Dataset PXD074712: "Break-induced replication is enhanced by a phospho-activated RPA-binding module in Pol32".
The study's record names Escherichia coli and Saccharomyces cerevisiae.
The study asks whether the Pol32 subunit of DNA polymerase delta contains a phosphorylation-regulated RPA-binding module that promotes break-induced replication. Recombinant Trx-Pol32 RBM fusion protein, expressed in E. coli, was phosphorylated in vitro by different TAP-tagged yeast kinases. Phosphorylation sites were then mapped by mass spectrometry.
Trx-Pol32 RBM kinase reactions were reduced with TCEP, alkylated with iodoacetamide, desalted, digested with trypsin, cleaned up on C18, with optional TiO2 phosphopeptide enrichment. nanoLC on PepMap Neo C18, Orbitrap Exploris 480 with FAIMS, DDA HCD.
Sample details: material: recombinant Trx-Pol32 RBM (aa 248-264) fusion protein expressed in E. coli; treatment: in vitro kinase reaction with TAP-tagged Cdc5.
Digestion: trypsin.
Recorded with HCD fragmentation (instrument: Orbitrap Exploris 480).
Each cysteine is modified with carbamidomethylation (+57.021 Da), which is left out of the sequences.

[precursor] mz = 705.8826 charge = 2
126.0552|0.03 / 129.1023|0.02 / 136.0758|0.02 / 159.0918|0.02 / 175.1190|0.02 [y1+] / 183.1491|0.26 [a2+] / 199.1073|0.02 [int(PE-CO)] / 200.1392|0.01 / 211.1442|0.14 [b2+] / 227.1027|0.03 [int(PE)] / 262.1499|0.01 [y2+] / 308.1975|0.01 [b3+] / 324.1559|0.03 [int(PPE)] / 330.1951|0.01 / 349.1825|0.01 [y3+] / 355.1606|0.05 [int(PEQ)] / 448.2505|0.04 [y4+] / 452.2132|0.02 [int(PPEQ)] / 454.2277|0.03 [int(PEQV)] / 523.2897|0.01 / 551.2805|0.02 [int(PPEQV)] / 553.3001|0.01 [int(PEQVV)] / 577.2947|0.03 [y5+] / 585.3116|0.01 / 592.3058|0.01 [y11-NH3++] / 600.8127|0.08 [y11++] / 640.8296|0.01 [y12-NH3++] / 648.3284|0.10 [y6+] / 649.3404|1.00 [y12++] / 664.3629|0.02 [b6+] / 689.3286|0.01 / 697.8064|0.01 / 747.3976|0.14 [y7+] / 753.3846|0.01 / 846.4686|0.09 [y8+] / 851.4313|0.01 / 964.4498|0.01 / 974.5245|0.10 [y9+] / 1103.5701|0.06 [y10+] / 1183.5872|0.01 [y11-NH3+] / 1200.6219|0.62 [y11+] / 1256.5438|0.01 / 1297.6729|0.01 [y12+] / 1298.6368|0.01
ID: LPPEQVVAEVSSR
Confidence: confident
Molecular formula: C61H103N17O21 | Theoretical neutral mass: 1409.7514 Da | Error: -0.6 ppm | Share of listed intensity explained: 93% | Backbone bonds with an ion: 12 of 12 | Source protein: Tol-Pal system protein TolR (tolR, P0ABV8) | Residues: 86-98 | Organism: Escherichia coli